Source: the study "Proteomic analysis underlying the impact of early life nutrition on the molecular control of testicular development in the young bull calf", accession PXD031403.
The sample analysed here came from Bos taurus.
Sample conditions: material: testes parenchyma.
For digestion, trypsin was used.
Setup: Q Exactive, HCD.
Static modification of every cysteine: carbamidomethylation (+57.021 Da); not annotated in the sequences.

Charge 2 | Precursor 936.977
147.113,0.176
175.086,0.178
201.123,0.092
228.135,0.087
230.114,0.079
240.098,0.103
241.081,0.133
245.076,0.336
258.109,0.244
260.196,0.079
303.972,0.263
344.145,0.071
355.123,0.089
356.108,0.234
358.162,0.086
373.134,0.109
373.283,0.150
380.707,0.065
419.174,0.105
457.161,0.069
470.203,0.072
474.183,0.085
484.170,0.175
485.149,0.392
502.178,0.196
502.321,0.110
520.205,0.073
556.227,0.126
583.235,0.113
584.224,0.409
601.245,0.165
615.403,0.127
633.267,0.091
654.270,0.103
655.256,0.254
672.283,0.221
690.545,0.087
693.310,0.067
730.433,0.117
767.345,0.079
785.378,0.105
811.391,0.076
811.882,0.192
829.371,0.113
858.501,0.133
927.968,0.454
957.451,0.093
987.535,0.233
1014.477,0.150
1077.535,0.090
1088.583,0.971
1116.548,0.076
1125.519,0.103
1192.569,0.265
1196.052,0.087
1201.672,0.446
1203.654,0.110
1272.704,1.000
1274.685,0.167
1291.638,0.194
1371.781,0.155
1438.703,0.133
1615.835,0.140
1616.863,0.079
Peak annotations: y1+ = 147.11 | a2+ = 230.11 | b2-H2O+ = 240.10 | b2-NH3+ = 241.08 | ED internal = 245.08 | b2+ = 258.11 | y2+ = 260.20 | DEV internal = 344.15 | b3-H2O+ = 355.12 | b3-NH3+ = 356.11 | DLE internal = 358.16 | b3+ = 373.13 | y3+ = 373.28 | a4+ = 474.18 | b4-H2O+ = 484.17 | b4-NH3+ = 485.15 | b4+ = 502.18 | y4+ = 502.32 | b5-H2O+ = 583.24 | b5-NH3+ = 584.22 | b5+ = 601.25 | y5+ = 615.40 | b6-H2O+ = 654.27 | b6-NH3+ = 655.26 | b6+ = 672.28 | y6+ = 730.43 | b7-H2O+ = 767.35 | b7+ = 785.38 | y7+ = 858.50 | precursor-H2O++ = 927.97 | y8+ = 987.54 | y9+ = 1088.58 | b10-H2O+ = 1125.52 | y10+ = 1201.67 | y11+ = 1272.70 | y12+ = 1371.78 | y14+ = 1615.84
Assignment: QEDEVAITEQDLELIK (very high)
Molecular formula: C80H133N19O32; Theoretical neutral mass: 1871.9364 Da; Intensity explained: 72%; Backbone bonds with an ion: 14 of 15; Organism: Bos taurus; Precursor neutral mass: 1871.939 Da